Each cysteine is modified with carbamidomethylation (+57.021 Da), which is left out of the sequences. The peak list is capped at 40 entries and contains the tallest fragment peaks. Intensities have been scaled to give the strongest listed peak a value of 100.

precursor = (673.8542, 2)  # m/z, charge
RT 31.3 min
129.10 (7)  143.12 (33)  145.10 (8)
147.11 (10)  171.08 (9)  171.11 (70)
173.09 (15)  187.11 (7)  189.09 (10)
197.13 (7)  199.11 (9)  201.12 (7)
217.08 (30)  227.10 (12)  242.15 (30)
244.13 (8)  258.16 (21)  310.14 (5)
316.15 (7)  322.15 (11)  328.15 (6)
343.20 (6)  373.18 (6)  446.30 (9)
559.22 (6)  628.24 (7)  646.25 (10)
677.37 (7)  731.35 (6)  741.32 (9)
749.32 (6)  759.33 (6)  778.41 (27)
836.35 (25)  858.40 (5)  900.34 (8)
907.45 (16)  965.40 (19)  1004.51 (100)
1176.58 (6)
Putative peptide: VAATPETCASLVK
Assignment confidence: confident, 99%
Chemical formula: C57H99N15O20S | Precursor mass error: +2.0 ppm | Intensity explained: 66% | Cleavages seen: 8 of 12 | Precursor neutral mass: 1345.694 Da | Order taken from the database: V1-A2, C8-A9, S10-V12
Peak assignments: 147.11 -> y1 +K, 446.30 -> y4 +SLV, 677.37 -> y6 +CA, 778.41 -> y7 +T, 907.45 -> y8 +E, 1004.51 -> y9 +P, 171.11 -> b2 +VA, 242.15 -> b3 +A, 343.20 -> b4 +T, 129.10 -> y1-H2O, 143.12 -> a2, 145.10 -> internal AT-CO, 173.09 -> internal AT, 199.11 -> internal TP, 201.12 -> internal SL, 227.10 -> internal PE, 244.13 -> internal AAT, 310.14 -> internal TPE-H2O, 328.15 -> internal TPE, 559.22 -> internal PETCA, 646.25 -> internal PETCAS

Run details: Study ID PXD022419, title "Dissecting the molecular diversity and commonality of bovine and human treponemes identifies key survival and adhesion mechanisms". Sample details: organism: Treponema pedis; material: cell pellet. Proteolysis: trypsin. Instrument for these spectra: Q Exactive.